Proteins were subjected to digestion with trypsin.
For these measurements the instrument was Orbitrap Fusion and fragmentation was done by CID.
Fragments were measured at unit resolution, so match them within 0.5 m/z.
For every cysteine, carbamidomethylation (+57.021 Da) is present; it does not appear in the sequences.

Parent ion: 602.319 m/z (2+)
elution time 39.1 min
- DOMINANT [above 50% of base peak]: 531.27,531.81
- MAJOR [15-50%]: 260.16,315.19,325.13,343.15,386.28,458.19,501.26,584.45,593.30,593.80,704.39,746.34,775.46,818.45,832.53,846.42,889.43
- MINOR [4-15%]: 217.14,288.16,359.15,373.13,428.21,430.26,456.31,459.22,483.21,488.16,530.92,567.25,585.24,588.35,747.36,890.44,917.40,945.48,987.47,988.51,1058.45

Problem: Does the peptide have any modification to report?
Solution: Modifications to report: none.

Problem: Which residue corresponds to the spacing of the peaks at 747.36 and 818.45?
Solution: Taking the difference yields 71.09, in agreement with alanine (A), residue mass 71.04.

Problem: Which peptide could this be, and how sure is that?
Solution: {"AAPFATTSAAPAK": 0.99}

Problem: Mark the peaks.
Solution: 315.19 y3; 359.15 a4; 386.28 y4; 430.26 a5; 458.19 b5; 483.21 y10++; 531.27 y11++; 567.25 y12++; 593.30 parent-H2O++; 746.34 y8; 747.36 b8; 818.45 b9; 889.43 b10; 890.44 b10 iso1

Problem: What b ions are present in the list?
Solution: b5, b8, b9 and b10.

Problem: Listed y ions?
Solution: y3, y4, y8, y10, y11 and y12.